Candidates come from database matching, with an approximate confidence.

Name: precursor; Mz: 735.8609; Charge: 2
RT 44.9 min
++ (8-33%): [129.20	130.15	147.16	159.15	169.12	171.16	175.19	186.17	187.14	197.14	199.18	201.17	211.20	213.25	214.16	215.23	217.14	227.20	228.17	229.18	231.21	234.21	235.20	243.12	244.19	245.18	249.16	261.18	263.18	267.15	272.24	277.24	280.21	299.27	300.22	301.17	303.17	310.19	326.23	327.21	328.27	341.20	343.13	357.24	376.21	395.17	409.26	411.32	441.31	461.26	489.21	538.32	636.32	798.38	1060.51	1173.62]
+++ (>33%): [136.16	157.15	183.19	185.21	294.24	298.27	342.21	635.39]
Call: SPIIDFYPEDFK
Assignment confidence: 99%
Other contenders: none found
Mods: none; Calculated mass: 1469.7078 Da; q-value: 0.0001; Organism: Apis mellifera; Order not fixed by the main ion series: S1-P2, D5-F6
Interpreted peaks:
- 129.20: y1-H2O
- 136.16: Imm-Y
- 147.16: y1
- 157.15: a2
- 185.21: b2
- 277.24: y2-NH3
- 280.21: b3-H2O
- 294.24: y2
- 298.27: b3
- 409.26: y3
- 411.32: b4
- 538.32: y4
- 635.39: y5
- 636.32: y5 M+1
- 798.38: y6
- 1060.51: y8
- 1173.62: y9

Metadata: Source species: Apis mellifera. The study maps the cell surface proteome (surfaceome) of honey bee hemocytes to catalogue proteins that mediate immune cell interactions. Hemocytes were shaved with trypsin to release surface peptides, which were analysed by shotgun proteomics alongside transcriptomics. Sample details: material: hemocytes; extract: cell-surface tryptic shaving peptides. Proteins were cut into peptides with trypsin. Tandem mass spectra were obtained on Orbitrap Exploris 240 by means of HCD fragmentation. Expect fragment mass errors of up to 0.5 m/z.